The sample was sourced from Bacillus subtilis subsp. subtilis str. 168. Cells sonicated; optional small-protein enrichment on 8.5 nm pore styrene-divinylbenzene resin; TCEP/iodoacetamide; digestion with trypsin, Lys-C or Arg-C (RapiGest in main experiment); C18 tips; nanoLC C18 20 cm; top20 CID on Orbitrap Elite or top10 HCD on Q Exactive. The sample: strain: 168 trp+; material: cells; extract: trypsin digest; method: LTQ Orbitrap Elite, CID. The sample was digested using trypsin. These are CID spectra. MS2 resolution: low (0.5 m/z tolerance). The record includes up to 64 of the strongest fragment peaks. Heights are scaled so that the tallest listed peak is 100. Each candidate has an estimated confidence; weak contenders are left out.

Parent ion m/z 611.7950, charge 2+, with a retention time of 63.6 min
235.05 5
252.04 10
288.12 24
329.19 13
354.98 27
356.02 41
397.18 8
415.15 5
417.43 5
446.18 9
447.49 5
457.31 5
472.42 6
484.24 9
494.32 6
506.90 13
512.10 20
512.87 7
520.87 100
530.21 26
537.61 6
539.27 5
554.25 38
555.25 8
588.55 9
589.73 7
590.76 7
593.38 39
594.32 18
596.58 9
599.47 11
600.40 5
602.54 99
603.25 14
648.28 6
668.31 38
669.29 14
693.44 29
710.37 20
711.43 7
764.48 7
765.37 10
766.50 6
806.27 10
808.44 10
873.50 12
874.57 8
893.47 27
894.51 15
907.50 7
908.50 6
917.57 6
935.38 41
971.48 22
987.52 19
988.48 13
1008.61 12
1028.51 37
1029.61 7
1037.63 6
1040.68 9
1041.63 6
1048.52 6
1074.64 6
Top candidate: H[Carbamidomethyl]GYDYIEIR
Certainty: low, 55%
Competing matches: [Carbamidomethyl]-HGYDYIEIR (very low, 35%)
Positional isomers that this scan does not fully resolve.
Protein: Inosose isomerase (iolI, P42419) | Organism: Bacillus subtilis | Neutral mass: 1221.575 Da
Interpreted peaks, assuming the first: 288.12 is y2, 693.44 is y5, 808.44 is y6, 971.48 is y7, 1028.51 is y8, 252.04 is b2, 415.15 is b3, 530.21 is b4, 806.27 is b6, 935.38 is b7, 1048.52 is b8, 235.05 is b2-NH3, 397.18 is b3-H2O, 512.10 is b4-H2O, 602.54 is p-H2O^2, 1029.61 is y8 iso1